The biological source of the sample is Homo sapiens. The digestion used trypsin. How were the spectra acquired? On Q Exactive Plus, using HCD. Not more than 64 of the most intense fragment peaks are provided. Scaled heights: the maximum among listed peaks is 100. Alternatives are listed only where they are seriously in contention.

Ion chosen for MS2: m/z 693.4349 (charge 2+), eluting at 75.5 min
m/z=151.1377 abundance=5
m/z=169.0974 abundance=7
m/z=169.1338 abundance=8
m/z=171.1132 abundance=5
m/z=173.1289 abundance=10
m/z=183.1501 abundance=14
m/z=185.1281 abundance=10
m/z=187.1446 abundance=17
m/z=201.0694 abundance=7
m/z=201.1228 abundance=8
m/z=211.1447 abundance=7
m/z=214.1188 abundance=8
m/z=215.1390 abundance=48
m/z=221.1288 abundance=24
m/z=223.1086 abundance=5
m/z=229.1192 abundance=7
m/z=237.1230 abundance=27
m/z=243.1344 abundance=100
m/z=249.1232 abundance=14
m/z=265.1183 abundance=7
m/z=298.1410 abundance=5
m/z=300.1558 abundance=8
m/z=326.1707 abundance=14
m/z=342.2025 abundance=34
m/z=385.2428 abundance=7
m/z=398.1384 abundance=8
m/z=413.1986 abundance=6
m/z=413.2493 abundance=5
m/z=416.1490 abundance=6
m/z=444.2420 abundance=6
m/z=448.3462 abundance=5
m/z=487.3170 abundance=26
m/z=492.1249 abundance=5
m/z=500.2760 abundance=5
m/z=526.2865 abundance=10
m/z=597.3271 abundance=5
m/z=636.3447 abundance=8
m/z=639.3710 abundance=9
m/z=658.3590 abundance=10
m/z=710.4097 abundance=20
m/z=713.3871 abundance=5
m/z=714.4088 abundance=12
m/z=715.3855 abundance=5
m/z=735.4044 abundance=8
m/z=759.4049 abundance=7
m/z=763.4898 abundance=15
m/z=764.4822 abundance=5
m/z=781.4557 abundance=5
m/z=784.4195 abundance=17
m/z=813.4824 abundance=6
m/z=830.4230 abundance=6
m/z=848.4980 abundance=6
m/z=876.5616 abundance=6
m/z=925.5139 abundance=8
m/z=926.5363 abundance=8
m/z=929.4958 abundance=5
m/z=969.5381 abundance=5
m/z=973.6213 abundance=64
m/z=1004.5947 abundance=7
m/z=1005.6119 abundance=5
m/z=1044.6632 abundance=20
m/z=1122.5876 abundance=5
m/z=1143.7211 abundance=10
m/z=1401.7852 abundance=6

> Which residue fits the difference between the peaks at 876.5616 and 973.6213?
The gap comes to 97.0597. The residue that fits is proline (P), residue mass 97.0528.

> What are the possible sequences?
LEVAPISDIIAIK[Label:2H(4)] (confidence 0.99)

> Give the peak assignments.
b2	243.1344
y9	973.6213
a2	215.1390
b3	342.2025
y9^2	487.3170
b7	710.4097
y10	1044.6632
y7	763.4898
int. PI-CO	183.1501
int. PISDI	526.2865
int. IA	185.1281
y11	1143.7211
int. IS-CO	173.1289
int. PISDII	639.3710
int. EVA	300.1558
int. IS	201.1228
int. AP	169.0974
int. PI	211.1447
int. EV	229.1192
y8	876.5616
y1	151.1377
y4	448.3462
int. VA	171.1132

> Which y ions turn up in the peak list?
y1, y4, y7, y8, y9, y10 and y11.